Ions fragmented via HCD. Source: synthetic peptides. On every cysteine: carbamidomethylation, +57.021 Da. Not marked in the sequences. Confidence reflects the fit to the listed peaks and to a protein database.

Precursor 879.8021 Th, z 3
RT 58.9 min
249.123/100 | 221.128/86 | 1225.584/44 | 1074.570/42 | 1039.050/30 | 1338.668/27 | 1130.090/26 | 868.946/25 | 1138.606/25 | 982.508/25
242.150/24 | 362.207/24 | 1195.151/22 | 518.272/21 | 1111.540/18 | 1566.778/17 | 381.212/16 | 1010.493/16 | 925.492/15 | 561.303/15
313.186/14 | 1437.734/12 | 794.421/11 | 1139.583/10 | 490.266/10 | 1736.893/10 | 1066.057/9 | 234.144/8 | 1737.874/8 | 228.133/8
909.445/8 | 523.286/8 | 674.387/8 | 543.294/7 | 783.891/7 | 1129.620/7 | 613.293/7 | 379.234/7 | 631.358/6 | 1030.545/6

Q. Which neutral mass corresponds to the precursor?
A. Neutral mass: 2636.384 Da; formula: (m/z − 1.00728) × 3.

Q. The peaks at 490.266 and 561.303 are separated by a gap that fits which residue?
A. The residue matching the gap of 71.037 is alanine (A), residue mass 71.037.

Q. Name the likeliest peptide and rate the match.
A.
  TFLQALNLGIEVINTTDYLHFSK: secure

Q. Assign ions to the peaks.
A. 234.144: y2 | 381.212: y3 | 518.272: y4 | 631.358: y5 | 794.421: y6 | 909.445: y7 | 1010.493: y8 | 1111.540: y9 | 1225.584: y10 | 613.293: y10^2 | 1338.668: y11 | 1437.734: y12 | 1566.778: y13 | 783.891: y13^2 | 1736.893: y15 | 868.946: y15^2 | 925.492: y16^2 | 982.508: y17^2 | 1039.050: y18^2 | 1074.570: y19^2 | 1138.606: y20^2 | 1195.151: y21^2 | 249.123: b2 | 362.207: b3 | 490.266: b4 | 561.303: b5 | 674.387: b6 | 1030.545: y18-17^2 | 1066.057: y19-17^2 | 1130.090: y20-17^2 | 543.294: b5-18 | 221.128: a2 | 228.133: int LN | 242.150: int LQ | 313.186: int LQA

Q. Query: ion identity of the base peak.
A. The ion b2 gives the peak at m/z 249.123; it corresponds to the first 2 residues (TF), charge 1+.

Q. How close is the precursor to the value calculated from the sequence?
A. Since the calculated m/z is 879.8023, the error works out to -0.2 ppm.